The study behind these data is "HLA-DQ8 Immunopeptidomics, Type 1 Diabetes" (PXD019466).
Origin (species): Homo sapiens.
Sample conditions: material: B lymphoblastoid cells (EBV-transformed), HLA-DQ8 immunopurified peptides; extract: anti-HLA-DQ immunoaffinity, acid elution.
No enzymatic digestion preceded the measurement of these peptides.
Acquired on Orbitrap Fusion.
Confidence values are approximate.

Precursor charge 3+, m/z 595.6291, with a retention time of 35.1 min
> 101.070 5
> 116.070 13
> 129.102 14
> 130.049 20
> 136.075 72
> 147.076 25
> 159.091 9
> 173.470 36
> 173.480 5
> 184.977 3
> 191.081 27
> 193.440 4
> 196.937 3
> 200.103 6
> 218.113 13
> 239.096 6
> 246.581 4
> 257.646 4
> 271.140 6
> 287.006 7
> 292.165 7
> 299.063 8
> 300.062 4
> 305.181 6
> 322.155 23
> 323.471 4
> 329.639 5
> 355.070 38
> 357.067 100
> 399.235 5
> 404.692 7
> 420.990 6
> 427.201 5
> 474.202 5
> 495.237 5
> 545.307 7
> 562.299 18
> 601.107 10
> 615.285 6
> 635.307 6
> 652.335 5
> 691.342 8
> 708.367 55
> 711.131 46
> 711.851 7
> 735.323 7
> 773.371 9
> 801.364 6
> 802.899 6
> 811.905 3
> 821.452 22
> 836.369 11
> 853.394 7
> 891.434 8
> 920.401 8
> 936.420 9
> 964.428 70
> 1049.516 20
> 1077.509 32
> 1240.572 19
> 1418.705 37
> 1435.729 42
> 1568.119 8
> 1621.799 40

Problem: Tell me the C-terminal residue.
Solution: Glutamine (Q)

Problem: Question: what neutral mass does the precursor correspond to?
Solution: 1783.865 Da, found by subtracting 1.00728 from the m/z and multiplying the difference by 3.

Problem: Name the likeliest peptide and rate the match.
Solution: YWDRNTQIYKAQAQ
Confidence: firm, 99%

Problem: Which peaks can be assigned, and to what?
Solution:
  101.070 Q immonium
  130.049 y1-NH3
  136.075 Y immonium
  147.076 y1
  159.091 W immonium
  200.103 y2-H2O
  218.113 y2
  271.140 internal AQA
  292.165 internal YK
  322.155 a2
  399.235 internal KAQA
  474.202 b7-NH3^2+
  545.307 y5
  652.335 y11-NH3^2+
  691.342 y6-NH3
  708.367 y6
  711.851 b11-NH3^2+
  735.323 b5
  802.899 y13-NH3^2+
  821.452 y7
  836.369 b6
  964.428 b7
  1049.516 a8
  1077.509 b8
  1240.572 b9
  1418.705 y12-NH3
  1435.729 y12
  1621.799 y13